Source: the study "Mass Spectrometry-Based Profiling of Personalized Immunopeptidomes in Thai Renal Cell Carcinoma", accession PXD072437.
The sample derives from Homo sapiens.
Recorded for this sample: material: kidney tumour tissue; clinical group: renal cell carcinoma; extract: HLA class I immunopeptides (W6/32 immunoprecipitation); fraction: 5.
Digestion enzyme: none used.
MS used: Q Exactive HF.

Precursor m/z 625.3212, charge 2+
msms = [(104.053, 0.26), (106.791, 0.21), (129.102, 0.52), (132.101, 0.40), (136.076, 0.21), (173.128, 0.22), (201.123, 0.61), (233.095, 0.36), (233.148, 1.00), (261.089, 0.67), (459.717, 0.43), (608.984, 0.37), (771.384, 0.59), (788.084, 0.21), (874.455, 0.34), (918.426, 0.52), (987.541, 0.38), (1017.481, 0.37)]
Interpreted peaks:
- 132.101: y1
- 233.148: y2
- 771.384: b7
- 918.426: b8
- 459.717: b8²⁺
- 1017.481: b9
- 173.128: int(VT-CO)
- 201.123: int(VT)
- 104.053: M immonium
Peptide call: KEAVDDIM[Oxidation]VTL, probability 90%
Elemental formula: C53H92N12O20S
Error: +0.6 ppm
Intensity explained: 57%
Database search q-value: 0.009
From protein: Talin-2 (TLN2, Q9Y4G6)
Location: 1805-1815
Neutral mass: 1248.628 Da